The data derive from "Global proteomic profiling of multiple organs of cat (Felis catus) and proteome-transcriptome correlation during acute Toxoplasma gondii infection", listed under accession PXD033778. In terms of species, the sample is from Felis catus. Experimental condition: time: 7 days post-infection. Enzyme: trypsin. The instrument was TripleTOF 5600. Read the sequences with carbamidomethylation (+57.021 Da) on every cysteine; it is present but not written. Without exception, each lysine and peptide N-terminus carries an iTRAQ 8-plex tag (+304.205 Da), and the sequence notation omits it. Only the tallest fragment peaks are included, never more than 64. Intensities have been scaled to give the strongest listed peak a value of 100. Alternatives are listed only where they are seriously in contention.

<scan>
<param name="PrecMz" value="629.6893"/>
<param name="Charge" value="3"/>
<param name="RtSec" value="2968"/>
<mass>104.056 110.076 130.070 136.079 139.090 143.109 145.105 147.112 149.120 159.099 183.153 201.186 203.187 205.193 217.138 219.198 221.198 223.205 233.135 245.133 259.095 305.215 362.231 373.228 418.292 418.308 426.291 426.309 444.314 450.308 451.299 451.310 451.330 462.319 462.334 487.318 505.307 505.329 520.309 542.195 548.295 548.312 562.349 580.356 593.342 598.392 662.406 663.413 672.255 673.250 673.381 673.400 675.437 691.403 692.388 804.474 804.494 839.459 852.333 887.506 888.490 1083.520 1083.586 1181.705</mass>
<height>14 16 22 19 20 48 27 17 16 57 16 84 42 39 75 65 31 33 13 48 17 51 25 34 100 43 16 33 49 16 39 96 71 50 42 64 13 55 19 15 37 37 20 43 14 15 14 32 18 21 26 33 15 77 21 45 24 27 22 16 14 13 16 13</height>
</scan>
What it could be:
* ISWIPFMQEK [99%]
Precursor mass error: -6.6 ppm
Matched intensity: 27%
Backbone bonds with an ion: 7 of 9
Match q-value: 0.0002
Protein: GH84 domain-containing protein (OGA, A0ABI7X6M0)
Protein positions: 795-804
Taxon: Felis catus
Neutral mass: 1886.046 Da
Residues whose order the peaks leave open: P5-F6, M7-Q8
Ion assignments: 451.310 y1; 580.356 y2; 839.459 y4; 1083.586 y6; 418.292 b1; 505.329 b2; 691.403 b3; 804.494 b4; 562.349 y2-H2O; 487.318 b2-H2O; 673.400 b3-H2O; 663.413 a3